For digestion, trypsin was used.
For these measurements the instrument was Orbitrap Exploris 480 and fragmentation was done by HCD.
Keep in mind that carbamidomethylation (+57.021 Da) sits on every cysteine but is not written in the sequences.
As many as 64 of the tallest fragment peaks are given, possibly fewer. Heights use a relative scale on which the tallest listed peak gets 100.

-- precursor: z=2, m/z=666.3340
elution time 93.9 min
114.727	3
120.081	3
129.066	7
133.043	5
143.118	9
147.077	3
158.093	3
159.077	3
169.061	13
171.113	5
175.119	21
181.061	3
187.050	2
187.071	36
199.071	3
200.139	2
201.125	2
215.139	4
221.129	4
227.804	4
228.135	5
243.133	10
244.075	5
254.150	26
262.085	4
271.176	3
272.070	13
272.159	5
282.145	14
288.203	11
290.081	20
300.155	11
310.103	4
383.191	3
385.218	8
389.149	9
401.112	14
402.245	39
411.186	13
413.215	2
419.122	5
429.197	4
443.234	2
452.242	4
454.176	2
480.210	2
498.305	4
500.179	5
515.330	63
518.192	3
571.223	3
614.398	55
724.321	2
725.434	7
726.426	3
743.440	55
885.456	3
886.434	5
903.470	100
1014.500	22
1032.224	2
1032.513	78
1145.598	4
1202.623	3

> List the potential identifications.
EGIECEVINLR, probability 99%

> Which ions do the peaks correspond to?
175.12 is y1 +R; 288.20 is y2 +L; 402.25 is y3 +N; 515.33 is y4 +I; 614.40 is y5 +V; 743.44 is y6 +E; 903.47 is y7 +C; 452.24 is y7(2+); 1032.51 is y8 +E; 1145.60 is y9 +I; 1202.62 is y10 +G; 187.07 is b2 +EG; 300.16 is b3 +I; 429.20 is b4 +E; 158.09 is y1-17; 271.18 is y2-17; 385.22 is y3-17; 498.31 is y4-17; 725.43 is y6-18; 885.46 is y7-18; 443.23 is y7-18(2+); 1014.50 is y8-18; 169.06 is b2-18; 282.15 is b3-18; 411.19 is b4-18; 571.22 is b5-18; 159.08 is a2; 272.16 is a3; 143.12 is internal-GI-28; 171.11 is internal-GI; 200.14 is internal-IN-28; 215.14 is internal-IE-28; 228.14 is internal-IN; 243.13 is internal-IE; 262.09 is internal-EC-28; 272.07 is internal-EC-18; 290.08 is internal-EC; 389.15 is internal-CEV; 401.11 is internal-ECE-18; 419.12 is internal-ECE; 518.19 is internal-ECEV; 133.04 is immonium C(cam)

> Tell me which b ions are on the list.
b2, b3 and b4.

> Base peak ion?
m/z 903.470 = y7; the last 7 residues (CEVINLR), charge 1+.

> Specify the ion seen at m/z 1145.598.
The annotation at m/z 1145.598 is y9, which stands for the last 9 residues (IECEVINLR), charge 1+.